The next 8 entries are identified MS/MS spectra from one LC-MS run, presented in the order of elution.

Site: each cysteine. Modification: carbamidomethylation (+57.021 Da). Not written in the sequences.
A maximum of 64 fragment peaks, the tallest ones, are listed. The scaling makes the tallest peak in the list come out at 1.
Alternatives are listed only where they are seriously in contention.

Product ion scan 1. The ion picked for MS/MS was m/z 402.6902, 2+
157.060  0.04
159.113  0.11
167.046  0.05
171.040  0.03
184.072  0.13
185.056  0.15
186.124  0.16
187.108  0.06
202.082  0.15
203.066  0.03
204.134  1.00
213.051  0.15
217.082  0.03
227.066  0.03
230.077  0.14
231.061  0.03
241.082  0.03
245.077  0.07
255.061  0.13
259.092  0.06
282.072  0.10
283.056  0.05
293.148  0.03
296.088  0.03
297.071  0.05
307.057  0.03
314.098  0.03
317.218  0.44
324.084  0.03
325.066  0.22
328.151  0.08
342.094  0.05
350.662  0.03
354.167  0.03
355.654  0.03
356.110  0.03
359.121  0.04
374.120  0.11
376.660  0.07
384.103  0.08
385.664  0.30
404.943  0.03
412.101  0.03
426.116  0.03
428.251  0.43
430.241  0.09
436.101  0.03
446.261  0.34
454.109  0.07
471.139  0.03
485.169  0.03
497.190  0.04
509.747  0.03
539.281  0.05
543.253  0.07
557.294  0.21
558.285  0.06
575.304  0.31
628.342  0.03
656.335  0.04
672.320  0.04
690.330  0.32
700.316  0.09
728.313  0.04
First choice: NDEELGK (confidence 99%)
Annotation:
157.060  0.04 [?]
159.113  0.11 [?]
167.046  0.05 [?]
171.040  0.03 [?]
184.072  0.13 [?]
185.056  0.15 [?]
186.124  0.16 [y2-H2O+]
187.108  0.06 [y2-NH3+]
202.082  0.15 [a2+]
203.066  0.03 [?]
204.134  1.00 [y2+]
213.051  0.15 [b2-NH3+]
217.082  0.03 [internal DE-CO]
227.066  0.03 [internal DE-H2O]
230.077  0.14 [b2+]
231.061  0.03 [?]
241.082  0.03 [internal EE-H2O]
245.077  0.07 [internal DE]
255.061  0.13 [?]
259.092  0.06 [internal EE]
282.072  0.10 [?]
283.056  0.05 [?]
293.148  0.03 [?]
296.088  0.03 [?]
297.071  0.05 [?]
307.057  0.03 [?]
314.098  0.03 [?]
317.218  0.44 [y3+]
324.084  0.03 [?]
325.066  0.22 [?]
328.151  0.08 [?]
342.094  0.05 [b3-NH3+]
350.662  0.03 [?]
354.167  0.03 [?]
355.654  0.03 [?]
356.110  0.03 [internal DEE-H2O]
359.121  0.04 [b3+]
374.120  0.11 [internal DEE]
376.660  0.07 [?]
384.103  0.08 [?]
385.664  0.30 [?]
404.943  0.03 [?]
412.101  0.03 [?]
426.116  0.03 [?]
428.251  0.43 [y4-H2O+]
430.241  0.09 [?]
436.101  0.03 [?]
446.261  0.34 [y4+]
454.109  0.07 [?]
471.139  0.03 [b4-NH3+]
485.169  0.03 [?]
497.190  0.04 [?]
509.747  0.03 [?]
539.281  0.05 [?]
543.253  0.07 [?]
557.294  0.21 [y5-H2O+]
558.285  0.06 [?]
575.304  0.31 [y5+]
628.342  0.03 [?]
656.335  0.04 [?]
672.320  0.04 [y6-H2O+]
690.330  0.32 [y6+]
700.316  0.09 [?]
728.313  0.04 [?]

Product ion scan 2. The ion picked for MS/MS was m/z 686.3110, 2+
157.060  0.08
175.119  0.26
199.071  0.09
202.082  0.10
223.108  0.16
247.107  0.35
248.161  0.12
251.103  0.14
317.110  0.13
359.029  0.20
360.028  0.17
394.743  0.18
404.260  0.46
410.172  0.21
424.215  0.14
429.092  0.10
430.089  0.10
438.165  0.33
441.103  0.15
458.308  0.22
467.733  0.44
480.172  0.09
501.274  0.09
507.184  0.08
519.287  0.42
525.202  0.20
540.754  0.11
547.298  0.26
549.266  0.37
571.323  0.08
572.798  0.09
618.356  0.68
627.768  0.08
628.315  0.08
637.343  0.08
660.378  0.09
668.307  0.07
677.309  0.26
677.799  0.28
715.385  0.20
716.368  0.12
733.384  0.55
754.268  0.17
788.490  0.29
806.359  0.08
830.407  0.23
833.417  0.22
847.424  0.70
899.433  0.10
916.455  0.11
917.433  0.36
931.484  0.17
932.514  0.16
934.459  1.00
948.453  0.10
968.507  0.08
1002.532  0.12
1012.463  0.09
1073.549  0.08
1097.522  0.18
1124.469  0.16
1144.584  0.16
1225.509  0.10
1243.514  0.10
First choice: [Gln->pyro-Glu]-QYYSNDVDRTK (confidence 99%)
Annotation:
157.060  0.08 [?]
175.119  0.26 [?]
199.071  0.09 [?]
202.082  0.10 [internal SN]
223.108  0.16 [internal YS-CO]
247.107  0.35 [a2+]
248.161  0.12 [y2+]
251.103  0.14 [internal YS]
317.110  0.13 [internal SND]
359.029  0.20 [?]
360.028  0.17 [?]
394.743  0.18 [?]
404.260  0.46 [y3+]
410.172  0.21 [a3+]
424.215  0.14 [y7++]
429.092  0.10 [?]
430.089  0.10 [?]
438.165  0.33 [b3+]
441.103  0.15 [?]
458.308  0.22 [?]
467.733  0.44 [y8++]
480.172  0.09 [internal YSND]
501.274  0.09 [y4-H2O+]
507.184  0.08 [b4-H2O+]
519.287  0.42 [y4+]
525.202  0.20 [b4+]
540.754  0.11 [y9-NH3++]
547.298  0.26 [?]
549.266  0.37 [y9++]
571.323  0.08 [?]
572.798  0.09 [?]
618.356  0.68 [y5+]
627.768  0.08 [?]
628.315  0.08 [?]
637.343  0.08 [?]
660.378  0.09 [?]
668.307  0.07 [?]
677.309  0.26 [precursor-H2O++]
677.799  0.28 [precursor-NH3++]
715.385  0.20 [?]
716.368  0.12 [y6-NH3+]
733.384  0.55 [y6+]
754.268  0.17 [b6+]
788.490  0.29 [?]
806.359  0.08 [?]
830.407  0.23 [y7-NH3+]
833.417  0.22 [?]
847.424  0.70 [y7+]
899.433  0.10 [?]
916.455  0.11 [y8-H2O+]
917.433  0.36 [y8-NH3+]
931.484  0.17 [?]
932.514  0.16 [?]
934.459  1.00 [y8+]
948.453  0.10 [?]
968.507  0.08 [?]
1002.532  0.12 [?]
1012.463  0.09 [?]
1073.549  0.08 [?]
1097.522  0.18 [y9+]
1124.469  0.16 [b9+]
1144.584  0.16 [?]
1225.509  0.10 [b10+]
1243.514  0.10 [?]

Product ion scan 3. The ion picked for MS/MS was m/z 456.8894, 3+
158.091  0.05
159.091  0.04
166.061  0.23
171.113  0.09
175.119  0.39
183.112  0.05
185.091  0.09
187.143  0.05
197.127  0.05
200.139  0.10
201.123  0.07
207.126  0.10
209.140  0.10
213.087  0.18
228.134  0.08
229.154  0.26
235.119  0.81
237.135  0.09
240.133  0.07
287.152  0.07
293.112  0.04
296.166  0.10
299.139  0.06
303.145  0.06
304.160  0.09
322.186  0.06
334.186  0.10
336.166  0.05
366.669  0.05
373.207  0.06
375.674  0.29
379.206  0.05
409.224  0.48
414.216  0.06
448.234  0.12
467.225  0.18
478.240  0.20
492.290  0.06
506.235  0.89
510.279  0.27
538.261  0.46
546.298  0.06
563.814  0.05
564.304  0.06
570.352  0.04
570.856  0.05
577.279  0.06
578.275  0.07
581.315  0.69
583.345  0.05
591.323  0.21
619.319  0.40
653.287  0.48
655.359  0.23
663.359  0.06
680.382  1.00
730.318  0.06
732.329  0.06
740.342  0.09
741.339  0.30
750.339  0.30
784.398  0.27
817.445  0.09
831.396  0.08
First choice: YRGEIPDAYER (confidence 99%)
Annotation:
158.091  0.05 [y1-NH3+]
159.091  0.04 [?]
166.061  0.23 [?]
171.113  0.09 [?]
175.119  0.39 [y1+]
183.112  0.05 [?]
185.091  0.09 [?]
187.143  0.05 [?]
197.127  0.05 [?]
200.139  0.10 [?]
201.123  0.07 [?]
207.126  0.10 [?]
209.140  0.10 [?]
213.087  0.18 [?]
228.134  0.08 [?]
229.154  0.26 [?]
235.119  0.81 [?]
237.135  0.09 [?]
240.133  0.07 [?]
287.152  0.07 [?]
293.112  0.04 [?]
296.166  0.10 [?]
299.139  0.06 [?]
303.145  0.06 [b2-NH3+]
304.160  0.09 [y2+]
322.186  0.06 [?]
334.186  0.10 [?]
336.166  0.05 [?]
366.669  0.05 [y6-H2O++]
373.207  0.06 [?]
375.674  0.29 [y6++]
379.206  0.05 [?]
409.224  0.48 [?]
414.216  0.06 [?]
448.234  0.12 [?]
467.225  0.18 [y3+]
478.240  0.20 [a4+]
492.290  0.06 [?]
506.235  0.89 [b4+]
510.279  0.27 [?]
538.261  0.46 [y4+]
546.298  0.06 [?]
563.814  0.05 [?]
564.304  0.06 [?]
570.352  0.04 [?]
570.856  0.05 [?]
577.279  0.06 [?]
578.275  0.07 [?]
581.315  0.69 [?]
583.345  0.05 [?]
591.323  0.21 [a5+]
619.319  0.40 [b5+]
653.287  0.48 [y5+]
655.359  0.23 [?]
663.359  0.06 [?]
680.382  1.00 [?]
730.318  0.06 [?]
732.329  0.06 [y6-H2O+]
740.342  0.09 [?]
741.339  0.30 [?]
750.339  0.30 [y6+]
784.398  0.27 [?]
817.445  0.09 [?]
831.396  0.08 [b7+]

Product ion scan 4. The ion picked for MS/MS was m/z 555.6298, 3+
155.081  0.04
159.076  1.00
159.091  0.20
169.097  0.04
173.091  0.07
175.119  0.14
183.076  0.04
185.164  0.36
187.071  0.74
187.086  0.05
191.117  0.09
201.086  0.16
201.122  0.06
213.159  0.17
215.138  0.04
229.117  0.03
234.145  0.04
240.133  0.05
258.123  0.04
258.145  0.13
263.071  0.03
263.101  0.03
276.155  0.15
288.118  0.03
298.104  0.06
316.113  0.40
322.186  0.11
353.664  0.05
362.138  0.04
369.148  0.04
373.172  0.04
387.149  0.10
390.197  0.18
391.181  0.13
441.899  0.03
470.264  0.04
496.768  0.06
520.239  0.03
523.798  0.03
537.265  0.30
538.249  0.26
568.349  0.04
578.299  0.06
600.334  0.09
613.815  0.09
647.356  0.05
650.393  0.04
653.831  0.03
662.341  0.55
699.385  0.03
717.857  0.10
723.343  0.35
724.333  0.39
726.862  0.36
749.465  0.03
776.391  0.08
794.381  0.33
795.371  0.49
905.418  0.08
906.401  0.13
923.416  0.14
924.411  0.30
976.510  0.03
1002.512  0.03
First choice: LVEPAYTAVRNEFR (confidence 99%)
Annotation:
155.081  0.04 [?]
159.076  1.00 [?]
159.091  0.20 [?]
169.097  0.04 [?]
173.091  0.07 [?]
175.119  0.14 [y1+]
183.076  0.04 [?]
185.164  0.36 [a2+]
187.071  0.74 [?]
187.086  0.05 [?]
191.117  0.09 [?]
201.086  0.16 [?]
201.122  0.06 [?]
213.159  0.17 [b2+]
215.138  0.04 [?]
229.117  0.03 [?]
234.145  0.04 [?]
240.133  0.05 [?]
258.123  0.04 [?]
258.145  0.13 [?]
263.071  0.03 [?]
263.101  0.03 [?]
276.155  0.15 [?]
288.118  0.03 [?]
298.104  0.06 [?]
316.113  0.40 [?]
322.186  0.11 [y2+]
353.664  0.05 [?]
362.138  0.04 [?]
369.148  0.04 [?]
373.172  0.04 [?]
387.149  0.10 [?]
390.197  0.18 [?]
391.181  0.13 [?]
441.899  0.03 [y11+++]
470.264  0.04 [?]
496.768  0.06 [y8++]
520.239  0.03 [?]
523.798  0.03 [?]
537.265  0.30 [?]
538.249  0.26 [?]
568.349  0.04 [?]
578.299  0.06 [y9++]
600.334  0.09 [?]
613.815  0.09 [y10++]
647.356  0.05 [?]
650.393  0.04 [?]
653.831  0.03 [y11-NH3++]
662.341  0.55 [y11++]
699.385  0.03 [?]
717.857  0.10 [y12-H2O++]
723.343  0.35 [?]
724.333  0.39 [?]
726.862  0.36 [y12++]
749.465  0.03 [?]
776.391  0.08 [y13++]
794.381  0.33 [?]
795.371  0.49 [?]
905.418  0.08 [?]
906.401  0.13 [?]
923.416  0.14 [?]
924.411  0.30 [?]
976.510  0.03 [?]
1002.512  0.03 [?]

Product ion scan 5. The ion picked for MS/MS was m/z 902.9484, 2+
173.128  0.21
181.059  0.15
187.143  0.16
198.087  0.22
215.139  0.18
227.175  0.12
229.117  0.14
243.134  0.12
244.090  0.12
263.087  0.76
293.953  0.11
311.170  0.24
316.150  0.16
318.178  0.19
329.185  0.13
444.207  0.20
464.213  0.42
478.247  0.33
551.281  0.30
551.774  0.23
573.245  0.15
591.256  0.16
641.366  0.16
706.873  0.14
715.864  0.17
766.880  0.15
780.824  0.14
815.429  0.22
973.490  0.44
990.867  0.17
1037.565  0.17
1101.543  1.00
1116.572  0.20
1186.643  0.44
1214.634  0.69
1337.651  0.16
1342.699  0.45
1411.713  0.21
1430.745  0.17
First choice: RLELESSSAQIQSIDE (confidence 90%)
Annotation:
173.128  0.21 [?]
181.059  0.15 [?]
187.143  0.16 [?]
198.087  0.22 [?]
215.139  0.18 [internal LE-CO]
227.175  0.12 [?]
229.117  0.14 [internal ID]
243.134  0.12 [internal LE]
244.090  0.12 [?]
263.087  0.76 [y2+]
293.953  0.11 [?]
311.170  0.24 [?]
316.150  0.16 [internal SID]
318.178  0.19 [?]
329.185  0.13 [?]
444.207  0.20 [internal QSID]
464.213  0.42 [?]
478.247  0.33 [b9-H2O++]
551.281  0.30 [b10++]
551.774  0.23 [?]
573.245  0.15 [y5-H2O+]
591.256  0.16 [y5+]
641.366  0.16 [b5+]
706.873  0.14 [?]
715.864  0.17 [?]
766.880  0.15 [?]
780.824  0.14 [?]
815.429  0.22 [b7+]
973.490  0.44 [b9+]
990.867  0.17 [?]
1037.565  0.17 [?]
1101.543  1.00 [b10+]
1116.572  0.20 [?]
1186.643  0.44 [a11+]
1214.634  0.69 [b11+]
1337.651  0.16 [?]
1342.699  0.45 [b12+]
1411.713  0.21 [b13-H2O+]
1430.745  0.17 [?]

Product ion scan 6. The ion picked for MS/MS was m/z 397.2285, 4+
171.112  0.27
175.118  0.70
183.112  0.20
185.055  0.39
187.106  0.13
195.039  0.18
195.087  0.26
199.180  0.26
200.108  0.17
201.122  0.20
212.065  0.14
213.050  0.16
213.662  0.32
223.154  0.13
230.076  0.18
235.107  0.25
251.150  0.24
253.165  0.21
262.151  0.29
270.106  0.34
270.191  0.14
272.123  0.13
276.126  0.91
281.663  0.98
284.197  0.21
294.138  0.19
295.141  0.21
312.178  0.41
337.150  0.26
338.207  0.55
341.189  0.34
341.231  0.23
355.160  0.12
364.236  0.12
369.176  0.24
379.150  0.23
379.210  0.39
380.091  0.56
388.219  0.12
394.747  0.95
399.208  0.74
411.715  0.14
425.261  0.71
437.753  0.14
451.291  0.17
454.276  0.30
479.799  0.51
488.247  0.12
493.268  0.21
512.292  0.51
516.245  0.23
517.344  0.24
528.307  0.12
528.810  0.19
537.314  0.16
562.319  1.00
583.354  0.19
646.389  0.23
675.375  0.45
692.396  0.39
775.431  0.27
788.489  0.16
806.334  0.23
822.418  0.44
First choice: IRALEEVEELRTK (confidence 90%)
Annotation:
171.112  0.27 [?]
175.118  0.70 [?]
183.112  0.20 [?]
185.055  0.39 [?]
187.106  0.13 [?]
195.039  0.18 [?]
195.087  0.26 [?]
199.180  0.26 [?]
200.108  0.17 [?]
201.122  0.20 [?]
212.065  0.14 [?]
213.050  0.16 [?]
213.662  0.32 [?]
223.154  0.13 [?]
230.076  0.18 [?]
235.107  0.25 [?]
251.150  0.24 [?]
253.165  0.21 [b2-NH3+]
262.151  0.29 [?]
270.106  0.34 [?]
270.191  0.14 [b2+]
272.123  0.13 [?]
276.126  0.91 [?]
281.663  0.98 [?]
284.197  0.21 [?]
294.138  0.19 [?]
295.141  0.21 [?]
312.178  0.41 [?]
337.150  0.26 [?]
338.207  0.55 [?]
341.189  0.34 [?]
341.231  0.23 [b3+]
355.160  0.12 [?]
364.236  0.12 [?]
369.176  0.24 [?]
379.150  0.23 [?]
379.210  0.39 [y6-H2O++]
380.091  0.56 [?]
388.219  0.12 [y6++]
394.747  0.95 [?]
399.208  0.74 [?]
411.715  0.14 [?]
425.261  0.71 [?]
437.753  0.14 [y7++]
451.291  0.17 [?]
454.276  0.30 [?]
479.799  0.51 [?]
488.247  0.12 [?]
493.268  0.21 [y8-H2O++]
512.292  0.51 [?]
516.245  0.23 [?]
517.344  0.24 [y4+]
528.307  0.12 [?]
528.810  0.19 [?]
537.314  0.16 [?]
562.319  1.00 [?]
583.354  0.19 [b5+]
646.389  0.23 [y5+]
675.375  0.45 [?]
692.396  0.39 [?]
775.431  0.27 [y6+]
788.489  0.16 [?]
806.334  0.23 [?]
822.418  0.44 [?]

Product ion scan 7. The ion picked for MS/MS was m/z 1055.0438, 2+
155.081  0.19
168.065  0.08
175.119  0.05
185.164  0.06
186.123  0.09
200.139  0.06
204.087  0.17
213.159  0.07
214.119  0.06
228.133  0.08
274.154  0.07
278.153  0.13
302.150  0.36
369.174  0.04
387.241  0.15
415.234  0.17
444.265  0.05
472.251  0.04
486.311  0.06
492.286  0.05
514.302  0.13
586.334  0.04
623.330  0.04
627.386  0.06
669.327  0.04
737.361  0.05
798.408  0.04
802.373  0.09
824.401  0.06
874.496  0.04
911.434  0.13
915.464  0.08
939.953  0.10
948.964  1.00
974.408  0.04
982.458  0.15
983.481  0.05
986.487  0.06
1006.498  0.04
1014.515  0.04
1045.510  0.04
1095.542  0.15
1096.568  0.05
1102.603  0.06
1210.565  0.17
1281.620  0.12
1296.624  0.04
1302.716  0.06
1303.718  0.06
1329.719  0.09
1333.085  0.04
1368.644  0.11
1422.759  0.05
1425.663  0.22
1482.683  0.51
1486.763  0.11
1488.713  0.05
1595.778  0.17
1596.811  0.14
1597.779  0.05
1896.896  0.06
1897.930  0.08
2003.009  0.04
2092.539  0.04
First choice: VLPGFLGGSADLASSNMTLMK (confidence 99%)
Annotation:
155.081  0.19 [internal PG]
168.065  0.08 [?]
175.119  0.05 [?]
185.164  0.06 [a2+]
186.123  0.09 [?]
200.139  0.06 [?]
204.087  0.17 [?]
213.159  0.07 [b2+]
214.119  0.06 [?]
228.133  0.08 [internal LGG]
274.154  0.07 [?]
278.153  0.13 [y2+]
302.150  0.36 [internal PGF]
369.174  0.04 [?]
387.241  0.15 [?]
415.234  0.17 [internal LPGF]
444.265  0.05 [?]
472.251  0.04 [internal PGFLG]
486.311  0.06 [a5+]
492.286  0.05 [y4+]
514.302  0.13 [b5+]
586.334  0.04 [?]
623.330  0.04 [y5+]
627.386  0.06 [b6+]
669.327  0.04 [?]
737.361  0.05 [y6+]
798.408  0.04 [?]
802.373  0.09 [?]
824.401  0.06 [y7+]
874.496  0.04 [?]
911.434  0.13 [y8+]
915.464  0.08 [?]
939.953  0.10 [y19-H2O++]
948.964  1.00 [y19++]
974.408  0.04 [?]
982.458  0.15 [y9+]
983.481  0.05 [?]
986.487  0.06 [?]
1006.498  0.04 [?]
1014.515  0.04 [b11+]
1045.510  0.04 [?]
1095.542  0.15 [y10+]
1096.568  0.05 [?]
1102.603  0.06 [?]
1210.565  0.17 [y11+]
1281.620  0.12 [y12+]
1296.624  0.04 [?]
1302.716  0.06 [?]
1303.718  0.06 [?]
1329.719  0.09 [?]
1333.085  0.04 [?]
1368.644  0.11 [y13+]
1422.759  0.05 [?]
1425.663  0.22 [y14+]
1482.683  0.51 [y15+]
1486.763  0.11 [b16+]
1488.713  0.05 [?]
1595.778  0.17 [y16+]
1596.811  0.14 [?]
1597.779  0.05 [?]
1896.896  0.06 [y19+]
1897.930  0.08 [?]
2003.009  0.04 [?]
2092.539  0.04 [?]

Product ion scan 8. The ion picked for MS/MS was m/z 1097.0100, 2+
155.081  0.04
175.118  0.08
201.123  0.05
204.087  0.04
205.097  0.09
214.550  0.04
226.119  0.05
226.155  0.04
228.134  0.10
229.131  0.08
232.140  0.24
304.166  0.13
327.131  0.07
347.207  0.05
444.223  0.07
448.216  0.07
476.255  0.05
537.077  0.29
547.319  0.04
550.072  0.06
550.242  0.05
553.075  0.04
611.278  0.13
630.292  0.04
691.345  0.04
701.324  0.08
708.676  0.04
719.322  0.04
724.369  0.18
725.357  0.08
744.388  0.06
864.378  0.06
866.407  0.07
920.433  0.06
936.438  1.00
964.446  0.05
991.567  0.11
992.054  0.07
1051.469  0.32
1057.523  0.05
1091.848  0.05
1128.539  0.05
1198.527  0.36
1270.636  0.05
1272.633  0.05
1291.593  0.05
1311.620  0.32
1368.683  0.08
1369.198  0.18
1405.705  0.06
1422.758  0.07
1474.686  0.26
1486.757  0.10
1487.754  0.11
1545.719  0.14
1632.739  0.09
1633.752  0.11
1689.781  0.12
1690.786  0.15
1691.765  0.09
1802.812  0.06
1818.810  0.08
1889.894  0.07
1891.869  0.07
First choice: FGVAEGSAYLFDPDIYTDGR (confidence 99%)
Annotation:
155.081  0.04 [?]
175.118  0.08 [y1+]
201.123  0.05 [?]
204.087  0.04 [?]
205.097  0.09 [b2+]
214.550  0.04 [?]
226.119  0.05 [?]
226.155  0.04 [?]
228.134  0.10 [internal GVA]
229.131  0.08 [?]
232.140  0.24 [y2+]
304.166  0.13 [b3+]
327.131  0.07 [?]
347.207  0.05 [?]
444.223  0.07 [?]
448.216  0.07 [y4+]
476.255  0.05 [?]
537.077  0.29 [?]
547.319  0.04 [?]
550.072  0.06 [?]
550.242  0.05 [?]
553.075  0.04 [?]
611.278  0.13 [y5+]
630.292  0.04 [b7-H2O+]
691.345  0.04 [?]
701.324  0.08 [b8-H2O+]
708.676  0.04 [?]
719.322  0.04 [?]
724.369  0.18 [y6+]
725.357  0.08 [?]
744.388  0.06 [?]
864.378  0.06 [b9-H2O+]
866.407  0.07 [?]
920.433  0.06 [?]
936.438  1.00 [y8+]
964.446  0.05 [?]
991.567  0.11 [?]
992.054  0.07 [?]
1051.469  0.32 [y9+]
1057.523  0.05 [?]
1091.848  0.05 [?]
1128.539  0.05 [?]
1198.527  0.36 [y10+]
1270.636  0.05 [?]
1272.633  0.05 [?]
1291.593  0.05 [?]
1311.620  0.32 [y11+]
1368.683  0.08 [?]
1369.198  0.18 [?]
1405.705  0.06 [?]
1422.758  0.07 [?]
1474.686  0.26 [y12+]
1486.757  0.10 [?]
1487.754  0.11 [?]
1545.719  0.14 [y13+]
1632.739  0.09 [y14+]
1633.752  0.11 [y14+ iso1]
1689.781  0.12 [y15+]
1690.786  0.15 [y15+ iso1]
1691.765  0.09 [?]
1802.812  0.06 [?]
1818.810  0.08 [y16+]
1889.894  0.07 [?]
1891.869  0.07 [?]

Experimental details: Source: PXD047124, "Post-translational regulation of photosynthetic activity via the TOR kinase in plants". The biological source of the sample is Nicotiana benthamiana. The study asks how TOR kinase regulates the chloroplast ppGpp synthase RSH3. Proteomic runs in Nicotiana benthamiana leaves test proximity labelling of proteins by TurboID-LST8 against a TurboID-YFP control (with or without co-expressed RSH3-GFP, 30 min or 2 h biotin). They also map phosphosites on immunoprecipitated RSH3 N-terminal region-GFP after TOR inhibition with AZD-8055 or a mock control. For digestion, trypsin was used. Mass spectrometer: Q Exactive. Fragmentation method: HCD.